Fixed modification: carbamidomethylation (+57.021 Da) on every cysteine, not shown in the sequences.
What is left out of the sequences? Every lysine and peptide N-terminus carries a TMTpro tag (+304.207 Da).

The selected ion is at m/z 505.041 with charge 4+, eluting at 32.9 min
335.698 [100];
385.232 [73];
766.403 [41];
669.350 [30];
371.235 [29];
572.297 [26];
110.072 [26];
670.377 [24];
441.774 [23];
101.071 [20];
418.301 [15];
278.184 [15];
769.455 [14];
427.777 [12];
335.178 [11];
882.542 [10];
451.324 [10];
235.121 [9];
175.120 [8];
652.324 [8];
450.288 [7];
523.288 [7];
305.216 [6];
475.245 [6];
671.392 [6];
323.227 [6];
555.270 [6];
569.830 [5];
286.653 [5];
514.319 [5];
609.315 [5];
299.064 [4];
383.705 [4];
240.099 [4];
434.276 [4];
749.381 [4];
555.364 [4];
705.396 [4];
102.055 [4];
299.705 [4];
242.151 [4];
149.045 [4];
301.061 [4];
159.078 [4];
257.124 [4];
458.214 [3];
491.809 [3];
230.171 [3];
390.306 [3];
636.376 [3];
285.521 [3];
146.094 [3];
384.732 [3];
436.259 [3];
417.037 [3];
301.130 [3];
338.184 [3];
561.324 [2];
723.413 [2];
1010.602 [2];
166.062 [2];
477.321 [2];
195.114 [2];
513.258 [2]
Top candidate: IHDVIQQLPPPHYR (confidence 99%)
PTMs: only the fixed ones
Chemical formula: C87[13C]7H146N24[15N]2O23
Explained intensity: 74%
Protein: Rho GTPase-activating protein 32 (Arhgap32, Q811P8)
Position in protein: 482-495
Neutral mass: 2016.135 Da
Order not fixed by the main ion series: none
Fragment annotation: 175.12 y1; 338.18 y2; 475.25 y3; 572.30 y4; 286.65 y4 2+; 669.35 y5; 335.18 y5 2+; 766.40 y6; 383.71 y6 2+; 418.30 b1; 555.36 b2; 278.18 b2 2+; 335.70 b3 2+; 769.46 b4; 385.23 b4 2+; 882.54 b5; 441.77 b5 2+; 1010.60 b6; 569.83 b7 2+; 458.21 y3-NH3; 555.27 y4-NH3; 652.32 y5-NH3; 749.38 y6-NH3; 561.32 b7-NH3 2+; 390.31 a1; 195.11 PP internal; 235.12 PH internal; 242.15 IQ internal; 257.12 QQ internal; 301.13 HY internal; 436.26 QLPP internal; 101.07 immonium Q; 110.07 immonium H; 305.22 whole tag

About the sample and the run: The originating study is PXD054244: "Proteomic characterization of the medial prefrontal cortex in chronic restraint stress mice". Taxon: Mus musculus. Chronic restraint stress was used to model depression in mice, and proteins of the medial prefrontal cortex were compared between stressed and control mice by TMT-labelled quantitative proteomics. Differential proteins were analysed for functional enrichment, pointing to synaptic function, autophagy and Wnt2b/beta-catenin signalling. Sample conditions: material: medial prefrontal cortex. Peptides were produced with trypsin as the protease. Acquisition was done on Orbitrap Fusion Lumos.